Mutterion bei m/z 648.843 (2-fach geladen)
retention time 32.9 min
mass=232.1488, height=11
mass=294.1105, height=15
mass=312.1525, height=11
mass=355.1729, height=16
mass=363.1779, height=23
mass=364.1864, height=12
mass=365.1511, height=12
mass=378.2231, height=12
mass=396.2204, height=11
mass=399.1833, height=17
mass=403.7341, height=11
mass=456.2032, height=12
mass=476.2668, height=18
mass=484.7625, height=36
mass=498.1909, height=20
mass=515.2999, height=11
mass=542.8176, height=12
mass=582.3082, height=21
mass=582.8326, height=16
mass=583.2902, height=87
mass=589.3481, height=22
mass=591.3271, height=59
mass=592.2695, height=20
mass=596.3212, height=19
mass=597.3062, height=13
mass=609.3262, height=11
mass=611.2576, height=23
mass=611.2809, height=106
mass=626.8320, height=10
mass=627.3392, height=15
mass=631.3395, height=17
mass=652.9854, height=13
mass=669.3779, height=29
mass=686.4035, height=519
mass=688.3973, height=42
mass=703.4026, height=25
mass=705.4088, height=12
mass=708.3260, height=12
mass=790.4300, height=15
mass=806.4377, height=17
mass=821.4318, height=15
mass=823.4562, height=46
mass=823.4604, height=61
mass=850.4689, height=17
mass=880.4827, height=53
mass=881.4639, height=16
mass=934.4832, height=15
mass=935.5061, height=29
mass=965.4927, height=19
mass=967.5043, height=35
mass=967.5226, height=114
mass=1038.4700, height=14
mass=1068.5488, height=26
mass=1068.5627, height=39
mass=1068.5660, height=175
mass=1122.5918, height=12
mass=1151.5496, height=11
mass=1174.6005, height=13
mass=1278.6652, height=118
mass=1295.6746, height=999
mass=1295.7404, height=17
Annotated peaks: y3 (363.1779), y4 (476.2668), y5 (589.3481), y6 (686.4035), y7 (823.4604), y8 (880.4827), y9 (967.5226), y10 (1068.5627), y11²⁺ (591.3271), b6 (611.2809), b7 (708.3260), y6-NH3 (669.3779), y7-NH3 (806.4377), b3-H2O (312.1525), b4-H2O (399.1833), b5-H2O (456.2032)
Putative peptide: DLTSGHPIIMGR
Estimated probability: 99%
Modified residues: none | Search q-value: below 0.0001

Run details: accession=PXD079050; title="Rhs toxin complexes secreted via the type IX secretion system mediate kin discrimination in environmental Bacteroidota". Species of origin: Chryseobacterium nematophagum. The study asks how Rhs toxin complexes (RtnA, RtnB, RtnC) of Chryseobacterium nematophagum are secreted and whether secretion depends on the type IX secretion system. Culture supernatant proteins (secretomes) from wild type and a T9SS mutant were compared by label-free proteomics, three replicates each. Sample conditions: material: culture supernatant (secreted proteins); genotype: wild type; time: overnight culture; extract: TCA precipitation. Digested with trypsin. Measured on timsTOF HT.